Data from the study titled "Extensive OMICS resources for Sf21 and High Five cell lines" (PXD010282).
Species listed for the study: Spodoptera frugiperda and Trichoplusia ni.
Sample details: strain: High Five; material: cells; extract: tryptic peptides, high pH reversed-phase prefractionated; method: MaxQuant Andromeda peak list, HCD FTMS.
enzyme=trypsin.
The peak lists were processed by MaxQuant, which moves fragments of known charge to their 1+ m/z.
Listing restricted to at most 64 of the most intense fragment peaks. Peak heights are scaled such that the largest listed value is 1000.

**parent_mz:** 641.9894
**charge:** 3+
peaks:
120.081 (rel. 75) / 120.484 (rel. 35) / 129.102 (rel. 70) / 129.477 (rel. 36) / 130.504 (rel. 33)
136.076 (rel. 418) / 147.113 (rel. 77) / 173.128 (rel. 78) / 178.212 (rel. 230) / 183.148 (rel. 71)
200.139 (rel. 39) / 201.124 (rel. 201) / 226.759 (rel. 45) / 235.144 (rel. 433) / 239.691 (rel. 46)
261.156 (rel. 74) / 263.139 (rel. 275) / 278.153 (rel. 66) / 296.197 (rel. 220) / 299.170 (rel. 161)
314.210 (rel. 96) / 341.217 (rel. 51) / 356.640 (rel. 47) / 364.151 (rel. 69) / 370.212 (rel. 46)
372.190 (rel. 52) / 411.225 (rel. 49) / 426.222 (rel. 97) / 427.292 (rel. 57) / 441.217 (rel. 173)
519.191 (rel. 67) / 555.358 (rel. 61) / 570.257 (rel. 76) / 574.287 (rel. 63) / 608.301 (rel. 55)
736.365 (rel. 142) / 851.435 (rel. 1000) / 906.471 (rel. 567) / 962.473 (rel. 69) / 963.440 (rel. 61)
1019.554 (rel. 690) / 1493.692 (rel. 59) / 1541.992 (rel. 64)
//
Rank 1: LSILQQM[+15.9949]DQPIAEYMK
Estimated probability: 99%
Molecular formula: C84H138N20O27S2 | Error: -0.9 ppm | Bonds covered: 8 of 15 | Measured neutral mass: 1922.946 Da
Annotated peaks: 129.10 (y1-H2O); 136.08 (Imm-Y); 147.11 (y1); 173.13 (a2); 201.12 (b2); 278.15 (y2); 296.20 (b3-H2O); 314.21 (b3); 364.15 (internal AEY); 370.21 (internal LQQ); 411.23 (internal PIAE); 426.22 (y7++); 427.29 (b4); 441.22 (y3); 519.19 (internal QQM[+15.9949]D); 570.26 (y4); 574.29 (internal PIAEY); 736.37 (y6-H2O); 851.44 (y7); 962.47 (y8-NH3)